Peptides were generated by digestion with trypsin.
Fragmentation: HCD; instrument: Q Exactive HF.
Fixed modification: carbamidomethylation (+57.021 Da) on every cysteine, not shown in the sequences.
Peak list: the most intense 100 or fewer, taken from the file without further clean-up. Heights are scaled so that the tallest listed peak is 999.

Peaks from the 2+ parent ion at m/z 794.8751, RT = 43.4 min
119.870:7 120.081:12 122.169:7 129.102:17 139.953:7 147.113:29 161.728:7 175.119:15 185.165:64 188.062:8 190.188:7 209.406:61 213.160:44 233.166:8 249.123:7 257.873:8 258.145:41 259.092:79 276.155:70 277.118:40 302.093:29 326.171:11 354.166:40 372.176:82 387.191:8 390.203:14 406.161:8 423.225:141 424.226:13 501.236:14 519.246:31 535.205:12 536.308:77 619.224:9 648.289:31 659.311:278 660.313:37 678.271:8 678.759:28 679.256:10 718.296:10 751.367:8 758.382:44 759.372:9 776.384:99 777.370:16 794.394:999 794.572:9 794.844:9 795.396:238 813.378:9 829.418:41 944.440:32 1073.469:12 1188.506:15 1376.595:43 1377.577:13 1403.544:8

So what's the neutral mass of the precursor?
1587.736 Da = 2 × (m/z − 1.00728).

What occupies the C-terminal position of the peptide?
The residue is arginine (R).

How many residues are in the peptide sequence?
15 residues in total.

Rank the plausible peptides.
VLSTDEDAVPNSADR 0.99

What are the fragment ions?
175.119: y1, 185.165: a2, 213.160: b2, 659.311: y6, 660.313: y6 isotope, 758.382: y7, 829.418: y8, 944.440: y9, 1073.469: y10, 1188.506: y11, 1376.595: y13

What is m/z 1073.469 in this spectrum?
For m/z 1073.469, the assignment is y10: the last 10 residues (EDAVPNSADR), charge 1+.

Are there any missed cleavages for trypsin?
The peptide contains none.

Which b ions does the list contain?
b2.